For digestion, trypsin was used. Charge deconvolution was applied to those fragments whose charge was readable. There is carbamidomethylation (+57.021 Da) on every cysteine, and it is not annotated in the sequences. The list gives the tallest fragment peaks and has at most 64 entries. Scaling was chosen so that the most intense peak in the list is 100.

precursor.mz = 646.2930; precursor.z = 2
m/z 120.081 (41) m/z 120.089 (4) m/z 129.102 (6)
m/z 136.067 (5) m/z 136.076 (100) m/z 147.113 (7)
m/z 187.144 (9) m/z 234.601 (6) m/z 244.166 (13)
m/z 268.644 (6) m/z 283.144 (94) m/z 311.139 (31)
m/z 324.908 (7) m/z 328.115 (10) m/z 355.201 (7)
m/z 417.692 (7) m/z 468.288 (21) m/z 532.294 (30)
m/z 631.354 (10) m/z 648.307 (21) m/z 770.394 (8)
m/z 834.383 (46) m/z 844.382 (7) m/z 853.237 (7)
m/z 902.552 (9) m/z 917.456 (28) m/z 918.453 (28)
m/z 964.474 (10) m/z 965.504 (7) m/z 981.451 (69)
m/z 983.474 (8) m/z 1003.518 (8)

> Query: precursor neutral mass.
Subtract 1.00728 from the m/z and multiply the result by 2: 1290.571 Da.

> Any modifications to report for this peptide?
Yes, the peptide has oxidation on M5.

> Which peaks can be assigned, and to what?
147.113 -> y1 +K | 244.166 -> y2 +P | 648.307 -> y5 +M(ox)QE | 834.383 -> y6 +W | 417.692 -> y6++ | 981.451 -> y7 +F | 311.139 -> b2 +YF | 129.102 -> y1-H2O | 355.201 -> y3-H2O | 917.456 -> y7-CH4SO | 283.144 -> a2 | 120.081 -> imm F | 136.076 -> imm Y | 918.453 -> y7-CH4SO isotope

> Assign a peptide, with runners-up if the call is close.
#1 YFFWM(ox)QEPK: 0.99